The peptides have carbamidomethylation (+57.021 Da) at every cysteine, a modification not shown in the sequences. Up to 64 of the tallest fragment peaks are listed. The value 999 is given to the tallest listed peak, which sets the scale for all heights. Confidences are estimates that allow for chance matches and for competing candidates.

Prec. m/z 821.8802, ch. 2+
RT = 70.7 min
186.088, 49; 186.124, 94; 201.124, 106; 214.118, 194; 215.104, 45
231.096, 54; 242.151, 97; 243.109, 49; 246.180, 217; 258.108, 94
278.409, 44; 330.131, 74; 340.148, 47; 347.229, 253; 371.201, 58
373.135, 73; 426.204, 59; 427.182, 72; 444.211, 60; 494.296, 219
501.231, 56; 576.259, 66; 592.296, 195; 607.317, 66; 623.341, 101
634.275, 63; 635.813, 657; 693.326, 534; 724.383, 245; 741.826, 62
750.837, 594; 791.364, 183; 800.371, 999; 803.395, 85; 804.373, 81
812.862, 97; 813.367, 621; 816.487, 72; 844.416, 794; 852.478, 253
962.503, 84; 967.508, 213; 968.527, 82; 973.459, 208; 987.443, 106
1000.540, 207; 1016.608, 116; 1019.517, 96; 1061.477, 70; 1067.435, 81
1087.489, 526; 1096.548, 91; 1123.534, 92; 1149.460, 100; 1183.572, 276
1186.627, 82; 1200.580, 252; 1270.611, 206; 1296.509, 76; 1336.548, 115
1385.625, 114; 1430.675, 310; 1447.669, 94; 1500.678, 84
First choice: [Carbamyl]-VDDSSEDKTEFTVK (prob. 99%)
Mods: carbamylation on the N-terminus | Calculated mass: 1641.7370 Da | Intensity explained: 48% | Cleavages seen: 12 of 13 | Protein: Alanine--tRNA ligase, cytoplasmic (AARS1, P49588) | Measured neutral mass: 1641.746 Da | Residues whose order the peaks leave open: V13-K14
Assignments:
186.088, 49 = none; 186.124, 94 = none; 201.124, 106 = int TV; 214.118, 194 = none; 215.104, 45 = none
231.096, 54 = int TE; 242.151, 97 = none; 243.109, 49 = none; 246.180, 217 = y2; 258.108, 94 = b2
278.409, 44 = none; 330.131, 74 = none; 340.148, 47 = none; 347.229, 253 = y3; 371.201, 58 = none
373.135, 73 = b3; 426.204, 59 = none; 427.182, 72 = none; 444.211, 60 = none; 494.296, 219 = y4
501.231, 56 = none; 576.259, 66 = none; 592.296, 195 = y10^2+; 607.317, 66 = none; 623.341, 101 = y5
634.275, 63 = none; 635.813, 657 = y11^2+; 693.326, 534 = y12^2+; 724.383, 245 = y6; 741.826, 62 = y13-H2O^2+
750.837, 594 = y13^2+; 791.364, 183 = none; 800.371, 999 = none; 803.395, 85 = none; 804.373, 81 = none
812.862, 97 = p-H2O^2+; 813.367, 621 = p-NH3^2+; 816.487, 72 = none; 844.416, 794 = none; 852.478, 253 = y7
962.503, 84 = none; 967.508, 213 = y8; 968.527, 82 = none; 973.459, 208 = none; 987.443, 106 = none
1000.540, 207 = none; 1016.608, 116 = none; 1019.517, 96 = none; 1061.477, 70 = none; 1067.435, 81 = none
1087.489, 526 = none; 1096.548, 91 = y9; 1123.534, 92 = none; 1149.460, 100 = b10; 1183.572, 276 = y10
1186.627, 82 = none; 1200.580, 252 = none; 1270.611, 206 = y11; 1296.509, 76 = b11; 1336.548, 115 = none
1385.625, 114 = y12; 1430.675, 310 = none; 1447.669, 94 = none; 1500.678, 84 = y13

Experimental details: The sample was sourced from Homo sapiens. Sample conditions: run type: fraction series; material: cell lysate tryptic digest; method: 2D SCX-RP UHPLC-MS/MS, long gradients; fraction: SCX 10 mM salt step. Protease: trypsin. Fragmentation used: HCD.